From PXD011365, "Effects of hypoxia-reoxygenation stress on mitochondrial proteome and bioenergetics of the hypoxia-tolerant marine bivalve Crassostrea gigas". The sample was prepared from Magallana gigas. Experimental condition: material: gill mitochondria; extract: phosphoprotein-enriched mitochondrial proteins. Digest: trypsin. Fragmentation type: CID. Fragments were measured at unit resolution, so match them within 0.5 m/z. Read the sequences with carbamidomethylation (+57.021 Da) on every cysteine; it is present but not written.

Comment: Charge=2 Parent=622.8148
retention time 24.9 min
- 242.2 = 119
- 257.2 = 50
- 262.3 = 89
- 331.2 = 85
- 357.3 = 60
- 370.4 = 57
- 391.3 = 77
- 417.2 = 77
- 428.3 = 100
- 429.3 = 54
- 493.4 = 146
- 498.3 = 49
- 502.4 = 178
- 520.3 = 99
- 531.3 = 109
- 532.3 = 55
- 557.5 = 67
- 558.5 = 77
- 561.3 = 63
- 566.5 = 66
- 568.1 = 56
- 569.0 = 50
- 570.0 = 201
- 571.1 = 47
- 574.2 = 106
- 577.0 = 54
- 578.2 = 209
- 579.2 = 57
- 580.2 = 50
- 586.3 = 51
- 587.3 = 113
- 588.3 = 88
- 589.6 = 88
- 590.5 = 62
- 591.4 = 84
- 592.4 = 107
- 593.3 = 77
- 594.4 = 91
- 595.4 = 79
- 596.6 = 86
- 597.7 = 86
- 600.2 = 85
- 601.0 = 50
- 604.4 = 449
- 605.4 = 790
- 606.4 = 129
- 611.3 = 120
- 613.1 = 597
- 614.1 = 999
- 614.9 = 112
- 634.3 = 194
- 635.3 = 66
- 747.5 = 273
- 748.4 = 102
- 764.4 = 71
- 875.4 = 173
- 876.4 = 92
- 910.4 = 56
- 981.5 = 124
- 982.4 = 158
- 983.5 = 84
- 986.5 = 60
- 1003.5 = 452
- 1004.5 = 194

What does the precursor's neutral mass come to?
That works out to 1243.615 Da: (m/z − 1.00728) × 2.

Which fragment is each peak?
y2: 262.3
y3: 391.3
y4: 520.3
y5: 634.3
y6: 747.5
y7: 875.4
y8: 1003.5
y8++: 502.4
y9++: 566.5
b2: 242.2
b4: 498.3
b5: 611.3
y8-NH3: 986.5
b5-NH3: 594.4
precursor-H2O++: 614.1
y5 iso1: 635.3
y6 iso1: 748.4
y7 iso1: 876.4
y8 iso1: 1004.5

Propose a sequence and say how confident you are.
{"LQQQLNEESR": "99%"}

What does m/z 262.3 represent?
Ion: y2. m/z: 262.3. Corresponds to the last 2 residues (SR), charge 1+.

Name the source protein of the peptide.
Uncharacterized protein (A0A8W8P4Q4), residues 373 to 382; the same sequence is also encoded elsewhere (other genes: 4).

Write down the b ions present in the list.
b2, b4 and b5.